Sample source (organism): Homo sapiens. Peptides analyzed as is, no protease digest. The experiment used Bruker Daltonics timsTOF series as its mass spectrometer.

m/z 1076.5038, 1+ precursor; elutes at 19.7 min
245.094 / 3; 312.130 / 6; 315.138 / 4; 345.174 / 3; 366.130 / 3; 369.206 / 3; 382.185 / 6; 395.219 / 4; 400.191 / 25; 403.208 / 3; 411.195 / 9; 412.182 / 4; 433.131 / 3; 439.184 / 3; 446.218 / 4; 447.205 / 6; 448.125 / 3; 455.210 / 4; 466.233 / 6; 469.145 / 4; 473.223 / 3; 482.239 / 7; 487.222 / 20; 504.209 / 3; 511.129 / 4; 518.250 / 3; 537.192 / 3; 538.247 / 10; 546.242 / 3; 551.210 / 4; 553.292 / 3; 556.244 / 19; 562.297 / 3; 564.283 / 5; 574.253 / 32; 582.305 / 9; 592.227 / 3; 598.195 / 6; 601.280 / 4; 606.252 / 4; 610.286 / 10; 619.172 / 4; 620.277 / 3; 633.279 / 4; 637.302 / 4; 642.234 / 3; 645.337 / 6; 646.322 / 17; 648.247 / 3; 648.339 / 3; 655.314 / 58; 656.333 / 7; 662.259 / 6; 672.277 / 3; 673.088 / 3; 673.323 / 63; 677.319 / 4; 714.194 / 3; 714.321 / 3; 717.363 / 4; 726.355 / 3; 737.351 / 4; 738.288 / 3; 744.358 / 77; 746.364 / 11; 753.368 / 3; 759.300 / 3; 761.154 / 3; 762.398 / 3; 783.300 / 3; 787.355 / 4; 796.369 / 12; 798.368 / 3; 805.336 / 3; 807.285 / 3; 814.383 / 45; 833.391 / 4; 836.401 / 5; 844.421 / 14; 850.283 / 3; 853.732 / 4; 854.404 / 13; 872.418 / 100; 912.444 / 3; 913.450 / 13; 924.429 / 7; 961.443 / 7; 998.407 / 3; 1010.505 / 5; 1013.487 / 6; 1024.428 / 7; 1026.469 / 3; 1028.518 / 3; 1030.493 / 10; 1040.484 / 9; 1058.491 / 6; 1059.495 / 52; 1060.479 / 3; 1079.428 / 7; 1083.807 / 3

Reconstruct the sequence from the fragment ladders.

Charge 1+ and m/z 1076.5038 put the neutral mass of the precursor at 1075.497 Da.

y ions in order from the C-terminus, measured from water plus a proton (19.018):
y? 677.319: +658.301 = a stretch that the mass alone does not identify
y? 814.383: +137.064 = H
y? 913.450: +99.067 = V
Taking the last y ion from MH+ leaves 163.05 = Y

b fragments, read from the N-terminus, starting with one proton (1.007):
b? 400.191: +399.184 = a stretch that the mass alone does not identify
b? 487.222: +87.031 = S
b? 574.253: +87.031 = S
b? 673.323: +99.070 = V
b? 744.358: +71.035 = A
b? 872.418: +128.060 = Q
From the end of the b ladder to the whole peptide (MH+, less water): 186.08 = W

The peptide assignment is YVHSSVAQW, for which the calculated mass is 1075.509 Da.

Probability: 0.99
Explained peaks: 677.319 -> y6, 814.383 -> y7, 913.450 -> y8, 400.191 -> b3, 487.222 -> b4, 574.253 -> b5, 673.323 -> b6, 744.358 -> b7, 872.418 -> b8, 315.138 -> y2-H2O, 796.369 -> y7-H2O, 556.244 -> b5-H2O, 655.314 -> b6-H2O, 726.355 -> b7-H2O, 854.404 -> b8-H2O, 645.337 -> a6, 844.421 -> a8, 1058.491 -> parent-H2O, 1059.495 -> parent-NH3, 312.130 -> internal HSS, 345.174 -> internal SSVA, 411.195 -> internal VHSS